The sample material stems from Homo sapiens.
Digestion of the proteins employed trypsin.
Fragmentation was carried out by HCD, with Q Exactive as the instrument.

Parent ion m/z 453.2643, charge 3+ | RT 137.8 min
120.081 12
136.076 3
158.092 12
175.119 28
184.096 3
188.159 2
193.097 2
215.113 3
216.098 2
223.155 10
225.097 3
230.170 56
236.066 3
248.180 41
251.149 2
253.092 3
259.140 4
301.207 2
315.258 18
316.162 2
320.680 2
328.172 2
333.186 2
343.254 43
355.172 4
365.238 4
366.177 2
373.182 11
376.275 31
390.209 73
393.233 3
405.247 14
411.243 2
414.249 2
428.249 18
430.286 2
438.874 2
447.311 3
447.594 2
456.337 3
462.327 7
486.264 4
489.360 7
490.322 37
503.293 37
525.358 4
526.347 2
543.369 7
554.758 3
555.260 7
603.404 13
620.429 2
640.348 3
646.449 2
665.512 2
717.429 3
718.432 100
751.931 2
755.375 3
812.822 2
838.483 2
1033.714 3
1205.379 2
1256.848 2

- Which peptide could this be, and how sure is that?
  [TMT6plex]-IFLDHIGGTR - 99%

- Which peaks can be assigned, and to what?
  b4 at 718.432 | y4 at 390.209 | tag ion at 230.170 | b1 at 343.254 | y5 at 503.293 | b2 at 490.322 | y1 at 175.119 | a1 at 315.258 | b5^2+ at 428.249 | b3 at 603.404 | y1-NH3 at 158.092 | Imm-F at 120.081 | y4-NH3 at 373.182 | internal HI-CO at 223.155 | a2 at 462.327 | y2-NH3 at 259.140 | y5-NH3 at 486.264 | internal DH at 253.092 | y6 at 640.348 | internal DH-CO at 225.097 | y7 at 755.375 | y3-NH3 at 316.162 | y3 at 333.186 | internal GGT at 216.098 | internal HI at 251.149 | internal LDH at 366.177 | y6^2+ at 320.680

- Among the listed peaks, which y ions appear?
  y1, y3, y4, y5, y6 and y7.

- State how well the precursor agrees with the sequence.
  The theoretical value, m/z 453.2645, yields a relative error of -0.4 ppm.

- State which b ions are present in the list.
  b1, b2, b3, b4 and b5.

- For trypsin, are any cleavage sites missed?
  Missed sites: 0.